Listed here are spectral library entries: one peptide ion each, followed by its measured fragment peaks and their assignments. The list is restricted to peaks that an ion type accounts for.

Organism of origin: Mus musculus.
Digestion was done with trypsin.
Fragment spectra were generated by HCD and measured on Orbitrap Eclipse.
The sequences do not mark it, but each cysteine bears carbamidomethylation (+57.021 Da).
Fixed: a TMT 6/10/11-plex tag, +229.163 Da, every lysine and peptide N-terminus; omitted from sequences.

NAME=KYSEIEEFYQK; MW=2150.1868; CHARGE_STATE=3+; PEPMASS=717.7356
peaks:
120.08 (13) imm. F
136.08 (11) imm. Y
230.17 (100) tag ion
376.28 (40) y1+
419.26 (3) b3++
483.79 (10) b4++
487.31 (4) y2-NH3+
504.33 (7) y2+
540.33 (3) b5++
604.85 (7) b6++
667.40 (5) y3+
669.37 (7) b7++
814.46 (4) y4+
Assignment confidence: 99%

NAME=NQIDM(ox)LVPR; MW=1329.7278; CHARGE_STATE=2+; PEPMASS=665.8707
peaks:
158.09 (8) y1-NH3+
175.12 (33) y1+
230.17 (93) tag ion
255.15 (54) y2-NH3+
272.17 (54) y2+
316.22 (12) a1+
344.21 (32) b1+
354.21 (6) y3-NH3+
371.24 (10) y3+
444.28 (16) a2+
472.27 (49) b2+
484.32 (12) y4+
557.36 (18) a3+
567.36 (79) y5-CH4SO+
585.36 (20) b3+
633.87 (100) parent-CH4SO++
672.39 (14) a4+
682.39 (10) y6-CH4SO+
683.36 (7) b4-NH3+
700.38 (96) b4+
783.42 (52) b5-CH4SO+
795.47 (8) y7-CH4SO+
847.42 (12) b5+
896.50 (33) b6-CH4SO+
923.53 (10) y8-CH4SO+
995.57 (11) b7-CH4SO+
Assignment confidence: 99%

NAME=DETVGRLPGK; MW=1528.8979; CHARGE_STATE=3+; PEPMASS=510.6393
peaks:
112.09 (6) imm. R-NH3
230.17 (94) tag ion
265.68 (14) y3++
345.20 (27) b1+
376.28 (74) y1+
433.30 (35) y2+
444.24 (40) b6++
446.24 (11) a2+
474.24 (23) b2+
528.84 (9) y8++
530.35 (100) y3+
547.29 (8) a3+
557.28 (8) b3-H2O+
575.29 (45) b3+
593.36 (22) y9++
643.43 (19) y4+
646.36 (8) a4+
674.36 (23) b4+
731.38 (12) b5+
839.53 (9) y6-NH3+
870.45 (27) b6-NH3+
Assignment confidence: 99%

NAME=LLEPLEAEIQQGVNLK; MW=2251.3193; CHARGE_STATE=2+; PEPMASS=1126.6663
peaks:
230.17 (100) tag ion
315.26 (14) a1+
340.19 (4) internal LEP
343.25 (25) b1+
376.28 (24) y1+
411.22 (2) internal PLEA
428.34 (3) a2+
456.34 (14) b2+
489.36 (6) y2+
540.27 (4) internal PLEAE
557.39 (5) a3+
585.38 (18) b3+
603.40 (7) y3+
759.49 (4) y5+
795.52 (3) b5+
924.56 (4) b6+
995.59 (2) b7+
1124.64 (5) b8+
Assignment confidence: 99%